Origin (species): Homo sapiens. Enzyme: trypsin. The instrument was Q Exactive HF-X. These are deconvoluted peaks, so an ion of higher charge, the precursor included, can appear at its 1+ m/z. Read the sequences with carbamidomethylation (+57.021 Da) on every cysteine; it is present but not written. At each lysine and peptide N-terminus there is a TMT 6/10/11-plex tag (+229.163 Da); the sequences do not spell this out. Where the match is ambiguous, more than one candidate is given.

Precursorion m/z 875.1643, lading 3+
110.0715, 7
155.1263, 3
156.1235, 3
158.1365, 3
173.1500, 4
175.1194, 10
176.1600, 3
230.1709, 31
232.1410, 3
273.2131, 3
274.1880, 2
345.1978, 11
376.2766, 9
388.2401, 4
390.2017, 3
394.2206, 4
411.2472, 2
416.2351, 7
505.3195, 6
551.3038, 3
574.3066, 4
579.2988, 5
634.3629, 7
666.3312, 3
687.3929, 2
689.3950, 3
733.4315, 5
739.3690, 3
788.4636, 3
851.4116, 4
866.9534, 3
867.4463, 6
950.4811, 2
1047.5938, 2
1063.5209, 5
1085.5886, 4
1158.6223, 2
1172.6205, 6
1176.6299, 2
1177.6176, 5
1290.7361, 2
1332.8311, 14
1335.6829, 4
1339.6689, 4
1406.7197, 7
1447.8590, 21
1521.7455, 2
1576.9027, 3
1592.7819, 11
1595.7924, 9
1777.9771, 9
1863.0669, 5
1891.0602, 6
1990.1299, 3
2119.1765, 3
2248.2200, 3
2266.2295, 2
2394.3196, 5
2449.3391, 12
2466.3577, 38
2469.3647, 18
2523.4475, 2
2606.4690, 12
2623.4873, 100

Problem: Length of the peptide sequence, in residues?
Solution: A total of 14 residues.

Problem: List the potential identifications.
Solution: CLKKDDESNLVEEK - 0.99

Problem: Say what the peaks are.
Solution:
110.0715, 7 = n/a
155.1263, 3 = n/a
156.1235, 3 = n/a
158.1365, 3 = n/a
173.1500, 4 = n/a
175.1194, 10 = n/a
176.1600, 3 = n/a
230.1709, 31 = intact tag
232.1410, 3 = n/a
273.2131, 3 = n/a
274.1880, 2 = n/a
345.1978, 11 = n/a
376.2766, 9 = y1
388.2401, 4 = n/a
390.2017, 3 = b1
394.2206, 4 = n/a
411.2472, 2 = n/a
416.2351, 7 = n/a
505.3195, 6 = y2
551.3038, 3 = n/a
574.3066, 4 = n/a
579.2988, 5 = n/a
634.3629, 7 = y3
666.3312, 3 = n/a
687.3929, 2 = n/a
689.3950, 3 = n/a
733.4315, 5 = y4
739.3690, 3 = n/a
788.4636, 3 = n/a
851.4116, 4 = n/a
866.9534, 3 = n/a
867.4463, 6 = n/a
950.4811, 2 = n/a
1047.5938, 2 = y7
1063.5209, 5 = n/a
1085.5886, 4 = n/a
1158.6223, 2 = y8-H2O
1172.6205, 6 = n/a
1176.6299, 2 = y8
1177.6176, 5 = n/a
1290.7361, 2 = n/a
1332.8311, 14 = b5
1335.6829, 4 = n/a
1339.6689, 4 = n/a
1406.7197, 7 = n/a
1447.8590, 21 = b6
1521.7455, 2 = n/a
1576.9027, 3 = b7
1592.7819, 11 = n/a
1595.7924, 9 = n/a
1777.9771, 9 = b9
1863.0669, 5 = a10
1891.0602, 6 = b10
1990.1299, 3 = b11
2119.1765, 3 = b12
2248.2200, 3 = b13
2266.2295, 2 = n/a
2394.3196, 5 = n/a
2449.3391, 12 = n/a
2466.3577, 38 = n/a
2469.3647, 18 = n/a
2523.4475, 2 = n/a
2606.4690, 12 = n/a
2623.4873, 100 = prec